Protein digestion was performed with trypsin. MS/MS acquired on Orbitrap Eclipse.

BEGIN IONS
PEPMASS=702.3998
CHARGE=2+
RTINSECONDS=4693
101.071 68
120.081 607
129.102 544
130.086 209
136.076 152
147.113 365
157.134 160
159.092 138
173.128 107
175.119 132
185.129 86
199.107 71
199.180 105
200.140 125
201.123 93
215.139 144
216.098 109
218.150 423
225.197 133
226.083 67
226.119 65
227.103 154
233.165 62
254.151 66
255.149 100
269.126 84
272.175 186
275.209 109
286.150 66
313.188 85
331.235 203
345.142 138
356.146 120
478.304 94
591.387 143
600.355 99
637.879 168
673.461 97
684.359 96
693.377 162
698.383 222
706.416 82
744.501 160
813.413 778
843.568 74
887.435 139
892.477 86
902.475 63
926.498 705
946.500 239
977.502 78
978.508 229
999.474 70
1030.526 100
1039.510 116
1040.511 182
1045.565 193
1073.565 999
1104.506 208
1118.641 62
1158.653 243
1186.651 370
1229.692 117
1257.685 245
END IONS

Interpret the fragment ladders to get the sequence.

The precursor m/z of 702.3998 at charge 2+ translates to a neutral mass of 1402.785 Da.

Starting from water plus a proton (19.018), the y series reads from the C-terminus:
y1 147.113: +128.095 = K
y2 218.150: +71.037 = A
y3 331.235: +113.085 = L/I
y4 478.304: +147.069 = F
y5 591.387: +113.083 = L/I
y6 706.416: +115.029 = D
y? 892.477: +186.061 = perhaps W, or A + D, or E + G (order unknown)
y? 1118.641: +226.164 = maybe L/I + L/I
Beyond the last y ion, up to the whole peptide (MH+): 285.15 = perhaps E + R, or V + W (order unknown)

b ions: N-terminus first, starting mass one proton (1.007):
b2 286.150: +285.143 = perhaps E + R, or V + W (order unknown)
b? 698.383: +412.233 = a gap of unknown composition
b? 813.413: +115.030 = D
b? 926.498: +113.085 = L/I
b? 1073.565: +147.067 = F
b? 1186.651: +113.086 = L/I
b? 1257.685: +71.034 = A
From the last b ion up to MH+ less water: 128.10 = K

Partial sequence: [285.143][226.164][186.061]DLFLAK. L is written for L/I.

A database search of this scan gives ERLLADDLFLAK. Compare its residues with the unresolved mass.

ER accounts for the 285.143 gap (calc. 285.144).
LL accounts for the 226.164 gap (calc. 226.168).
AD accounts for the 186.061 gap (calc. 186.064).
The peptide's calculated mass is 1402.782 Da.

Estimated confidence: almost certain, 99%
Fragment ions: immonium F at 120.081, y1-H2O at 129.102, y1-NH3 at 130.086, y1 at 147.113, internal-LA-CO at 157.134, internal-LA at 185.129, y2-H2O at 200.140, y2-NH3 at 201.123, y2 at 218.150, b2-NH3 at 269.126, b2 at 286.150, y3 at 331.235, y4 at 478.304, y5 at 591.387, y11^2 at 637.879, b6 at 698.383, y6 at 706.416, b7 at 813.413, y8 at 892.477, b8 at 926.498, a9 at 1045.565, b9 at 1073.565, y10 at 1118.641, a10 at 1158.653, b10 at 1186.651, a11 at 1229.692, b11 at 1257.685